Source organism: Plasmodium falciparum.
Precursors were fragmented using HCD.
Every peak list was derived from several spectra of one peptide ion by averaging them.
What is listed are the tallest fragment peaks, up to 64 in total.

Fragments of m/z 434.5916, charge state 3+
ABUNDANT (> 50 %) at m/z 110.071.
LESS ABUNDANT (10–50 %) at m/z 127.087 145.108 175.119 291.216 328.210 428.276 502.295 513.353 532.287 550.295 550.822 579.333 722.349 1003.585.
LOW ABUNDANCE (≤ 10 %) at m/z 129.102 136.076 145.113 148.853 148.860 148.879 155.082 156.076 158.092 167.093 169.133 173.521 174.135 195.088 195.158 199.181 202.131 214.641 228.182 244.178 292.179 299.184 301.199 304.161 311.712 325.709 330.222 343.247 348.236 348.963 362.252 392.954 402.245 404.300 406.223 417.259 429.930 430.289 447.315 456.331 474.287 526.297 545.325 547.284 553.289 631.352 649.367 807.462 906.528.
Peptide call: [iTRAQ4plex]-GPPVSC[Carbamidomethyl]IK[iTRAQ4plex]R
Assignment confidence: 99%
Molecular formula: C51[13C]6H100N16[15N]2O14S; Theoretical neutral mass: 1300.7529 Da; Bond coverage: 6 of 8; Order not shown by the fragments: S5-I7
Fragment assignments:
y1	175.119
intact tag	145.108
y7++	502.295
y7	1003.585
y8++	550.822
y5	807.462
a1	174.135
b1	202.131
y6	906.528
y1-NH3	158.092
b2	299.184
y2-NH3	430.289
y2	447.315